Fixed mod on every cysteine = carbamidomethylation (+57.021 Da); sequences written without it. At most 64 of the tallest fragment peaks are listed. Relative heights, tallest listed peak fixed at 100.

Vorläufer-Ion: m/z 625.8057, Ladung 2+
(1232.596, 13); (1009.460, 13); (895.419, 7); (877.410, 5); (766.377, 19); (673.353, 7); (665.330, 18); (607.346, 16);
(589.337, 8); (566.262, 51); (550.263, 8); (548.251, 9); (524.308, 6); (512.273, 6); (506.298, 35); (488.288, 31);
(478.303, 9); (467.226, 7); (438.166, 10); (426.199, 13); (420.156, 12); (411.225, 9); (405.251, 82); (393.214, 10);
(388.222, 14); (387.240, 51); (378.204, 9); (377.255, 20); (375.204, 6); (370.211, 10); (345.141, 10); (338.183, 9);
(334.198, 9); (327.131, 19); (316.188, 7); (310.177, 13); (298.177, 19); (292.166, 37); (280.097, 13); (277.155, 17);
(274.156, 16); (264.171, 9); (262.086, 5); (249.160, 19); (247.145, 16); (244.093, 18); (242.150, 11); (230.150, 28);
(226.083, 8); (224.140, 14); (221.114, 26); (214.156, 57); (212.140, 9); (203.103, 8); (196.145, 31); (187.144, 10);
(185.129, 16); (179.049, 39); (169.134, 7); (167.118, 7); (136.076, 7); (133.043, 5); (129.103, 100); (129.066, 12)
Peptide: QINETVKTGTC (99%)
PTMs: only the fixed ones
Explained intensity: 30%
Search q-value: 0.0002
From protein: Adenosine kinase (adk-1, Q93934)
Position in protein: 112-122
Organism: Caenorhabditis elegans
Stretches of unproven order: Q1-I2, T8-G9
Ions assigned: 214.156 -> a2; 566.262 -> y5; 179.049 -> y1; 327.131 -> NET-H2O internal; 766.377 -> y7; 665.330 -> y6; 388.222 -> KTGT internal; 224.140 -> b2-H2O; 280.097 -> y2; 1009.460 -> y9; 420.156 -> y4-H2O; 242.150 -> b2; 438.166 -> y4; 345.141 -> NET internal; 548.251 -> y5-H2O; 338.183 -> b3-H2O; 467.226 -> b4-H2O; 895.419 -> y8; 133.043 -> immonium C(cam); 262.086 -> y2-H2O; 877.410 -> y8-H2O

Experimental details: The origin of the sample is Caenorhabditis elegans. Sample conditions: strain: syp-4::ha(ie29); gfp::cosa-1(meIs8); genotype: HA-tagged SYP-4, GFP-tagged COSA-1; material: meiotic nuclei from germline; time: young adult (48 hours after L1); medium: peptone-enriched nematode growth medium with E. coli OP50; treatment: bait: anti-HA antibody (SYP-4::HA); extract: anti-HA immunoprecipitation, in-gel digestion. For digestion, chymotrypsin was used.